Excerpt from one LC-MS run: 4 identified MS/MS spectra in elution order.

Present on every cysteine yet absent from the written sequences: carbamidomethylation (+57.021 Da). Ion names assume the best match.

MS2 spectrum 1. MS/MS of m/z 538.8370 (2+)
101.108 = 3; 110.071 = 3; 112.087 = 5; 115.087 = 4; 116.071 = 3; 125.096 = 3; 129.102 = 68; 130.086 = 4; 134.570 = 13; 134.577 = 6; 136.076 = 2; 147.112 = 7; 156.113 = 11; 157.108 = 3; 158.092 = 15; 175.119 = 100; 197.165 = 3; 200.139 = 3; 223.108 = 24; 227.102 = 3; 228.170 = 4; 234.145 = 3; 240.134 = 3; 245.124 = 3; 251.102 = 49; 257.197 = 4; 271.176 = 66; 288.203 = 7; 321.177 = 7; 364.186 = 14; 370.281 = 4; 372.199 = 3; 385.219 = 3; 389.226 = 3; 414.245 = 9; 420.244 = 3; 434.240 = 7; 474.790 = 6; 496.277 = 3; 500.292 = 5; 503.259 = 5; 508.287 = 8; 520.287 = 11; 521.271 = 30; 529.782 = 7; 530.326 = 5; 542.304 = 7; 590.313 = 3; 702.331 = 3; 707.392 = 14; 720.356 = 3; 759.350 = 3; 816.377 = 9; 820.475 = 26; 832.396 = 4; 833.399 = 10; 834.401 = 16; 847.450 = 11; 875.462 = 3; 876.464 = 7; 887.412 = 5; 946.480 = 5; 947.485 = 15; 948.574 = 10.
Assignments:
101.108,a(1)
129.102,y(1)-H2O
130.086,y(1)-NH3
147.112,y(1)
234.145,y(2)
257.197,b(2)
321.177,y(3)
370.281,b(3)
420.244,y(4)
474.790,y(9)²⁺
530.326,prec-NH3²⁺
707.392,y(7)
820.475,y(8)
948.574,y(9)
Putative peptide: KKISTVVSSK (99%)
Chemical formula: C47H89N13O15
Precursor mass error: -0.6 ppm
Species: Homo sapiens

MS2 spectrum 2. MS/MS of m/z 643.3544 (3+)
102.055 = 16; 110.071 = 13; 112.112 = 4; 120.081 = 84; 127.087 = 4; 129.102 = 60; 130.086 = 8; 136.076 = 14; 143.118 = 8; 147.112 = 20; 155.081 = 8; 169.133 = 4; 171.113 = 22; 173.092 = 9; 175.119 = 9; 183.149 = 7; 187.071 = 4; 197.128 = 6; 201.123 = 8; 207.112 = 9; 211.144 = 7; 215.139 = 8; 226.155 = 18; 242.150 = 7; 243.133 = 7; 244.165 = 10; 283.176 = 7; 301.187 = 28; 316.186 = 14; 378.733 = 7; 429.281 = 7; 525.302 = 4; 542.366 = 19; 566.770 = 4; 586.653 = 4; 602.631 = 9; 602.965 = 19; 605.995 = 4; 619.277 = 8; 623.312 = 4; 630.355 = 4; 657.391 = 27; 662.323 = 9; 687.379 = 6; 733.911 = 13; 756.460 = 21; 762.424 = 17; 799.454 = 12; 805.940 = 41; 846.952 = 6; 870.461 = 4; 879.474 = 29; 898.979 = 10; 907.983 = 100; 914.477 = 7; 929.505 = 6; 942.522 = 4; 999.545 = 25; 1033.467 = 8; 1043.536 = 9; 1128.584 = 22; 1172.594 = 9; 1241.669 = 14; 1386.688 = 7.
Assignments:
102.055,immonium E
120.081,immonium F
127.087,int. GP-CO
129.102,y(1)-H2O
130.086,y(1)-NH3
143.118,a(2)
147.112,y(1)
155.081,int. GP
171.113,b(2)
187.071,int. EG
215.139,int. LE-CO
226.155,y(2)-H2O
243.133,int. LE
244.165,y(2)
283.176,y(3)-H2O
301.187,y(3)
378.733,y(7)²⁺
429.281,y(4)
525.302,int. PKLEG
542.366,y(5)
586.653,y(17)³⁺
657.391,y(6)
687.379,b(7)
733.911,y(14)²⁺
756.460,y(7)
762.424,y(15)²⁺
805.940,y(16)²⁺
870.461,y(17)-H2O²⁺
879.474,y(17)²⁺
898.979,y(18)-H2O²⁺
907.983,y(18)²⁺
929.505,b(9)
942.522,y(9)
999.545,y(10)
1128.584,y(11)
1172.594,b(12)
1241.669,y(12)
1386.688,b(14)
Putative peptide: IGFSGPKLEGGEVDLKGPK (99%)
Chemical formula: C87H142N22O27
Precursor mass error: -0.1 ppm
Species: Homo sapiens

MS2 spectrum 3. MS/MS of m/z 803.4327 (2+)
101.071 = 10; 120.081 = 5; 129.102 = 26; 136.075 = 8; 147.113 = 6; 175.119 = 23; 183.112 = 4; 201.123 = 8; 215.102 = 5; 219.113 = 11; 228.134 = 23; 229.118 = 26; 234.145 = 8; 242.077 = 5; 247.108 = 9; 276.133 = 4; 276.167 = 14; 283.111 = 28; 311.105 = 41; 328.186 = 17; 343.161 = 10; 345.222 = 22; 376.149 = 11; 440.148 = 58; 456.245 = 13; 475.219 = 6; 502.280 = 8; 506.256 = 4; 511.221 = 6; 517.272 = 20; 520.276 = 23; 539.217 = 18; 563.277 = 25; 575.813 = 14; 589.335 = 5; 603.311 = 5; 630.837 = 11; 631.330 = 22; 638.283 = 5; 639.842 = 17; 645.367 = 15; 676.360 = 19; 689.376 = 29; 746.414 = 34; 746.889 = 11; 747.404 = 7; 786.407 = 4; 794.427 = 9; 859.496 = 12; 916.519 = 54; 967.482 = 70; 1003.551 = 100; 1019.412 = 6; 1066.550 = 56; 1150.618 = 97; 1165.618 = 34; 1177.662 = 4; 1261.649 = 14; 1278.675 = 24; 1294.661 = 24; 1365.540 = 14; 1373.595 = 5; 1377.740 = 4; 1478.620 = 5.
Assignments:
101.071,immonium Q
120.081,immonium F
175.119,y(1)
201.123,a(2)
215.102,int. DV
228.134,int. VQ
229.118,b(2)
276.133,int. QF
328.186,b(3)
343.161,int. DVQ
345.222,y(3)
456.245,b(4)
502.280,y(10)²⁺
517.272,y(5)
575.813,y(11)²⁺
603.311,b(5)
630.837,y(12)-H2O²⁺
639.842,y(12)²⁺
645.367,y(6)
689.376,y(13)²⁺
746.414,y(7)
746.889,y(14)²⁺
794.427,prec-H2O²⁺
859.496,y(8)
916.519,y(9)
1003.551,y(10)
1150.618,y(11)
1261.649,b(12)
1278.675,y(12)
1377.740,y(13)
Putative peptide: LDVQFSGLTKGDAVR (99%)
Chemical formula: C70H116N20O23
Precursor mass error: -0.9 ppm
Species: Homo sapiens

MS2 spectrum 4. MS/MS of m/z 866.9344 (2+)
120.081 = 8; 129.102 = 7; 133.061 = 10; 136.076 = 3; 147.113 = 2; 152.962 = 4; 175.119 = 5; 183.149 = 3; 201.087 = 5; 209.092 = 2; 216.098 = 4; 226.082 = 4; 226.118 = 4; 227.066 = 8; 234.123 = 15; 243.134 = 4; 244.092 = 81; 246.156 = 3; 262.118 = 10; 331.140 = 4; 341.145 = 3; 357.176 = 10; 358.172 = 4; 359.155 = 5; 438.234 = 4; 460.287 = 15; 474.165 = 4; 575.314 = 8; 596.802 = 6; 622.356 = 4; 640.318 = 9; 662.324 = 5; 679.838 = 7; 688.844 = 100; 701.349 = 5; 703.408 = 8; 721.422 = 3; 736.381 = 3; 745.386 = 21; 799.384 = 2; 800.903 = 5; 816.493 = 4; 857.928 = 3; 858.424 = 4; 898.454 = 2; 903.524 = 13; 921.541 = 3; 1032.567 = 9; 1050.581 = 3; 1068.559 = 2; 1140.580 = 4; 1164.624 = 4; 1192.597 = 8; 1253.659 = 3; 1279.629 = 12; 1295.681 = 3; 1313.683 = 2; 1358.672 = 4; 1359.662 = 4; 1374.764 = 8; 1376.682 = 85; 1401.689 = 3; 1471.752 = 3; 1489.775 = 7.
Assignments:
120.081,immonium F
201.087,y(2)-H2O
234.123,a(2)
262.118,b(2)
331.140,b(3)-H2O
701.349,b(14)²⁺
736.381,y(15)²⁺
799.384,b(8)
800.903,y(16)-H2O²⁺
857.928,prec-H2O²⁺
858.424,prec-NH3²⁺
898.454,b(9)
1068.559,b(11)
1295.681,y(13)-H2O
1313.683,y(13)
1401.689,b(14)
1471.752,y(15)
Putative peptide: NFSAGGHKVGLGFELEA (90%)
Chemical formula: C78H117N21O24
Precursor mass error: -2.2 ppm
Species: Homo sapiens

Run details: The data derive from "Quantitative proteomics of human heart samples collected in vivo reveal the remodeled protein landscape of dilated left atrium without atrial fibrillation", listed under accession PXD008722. Sample organism: Homo sapiens. The sample: material: right atrium biopsy; clinical group: mitral valve regurgitation; fraction: 9. Protease: trypsin. Which instrument and fragmentation? Q Exactive and HCD.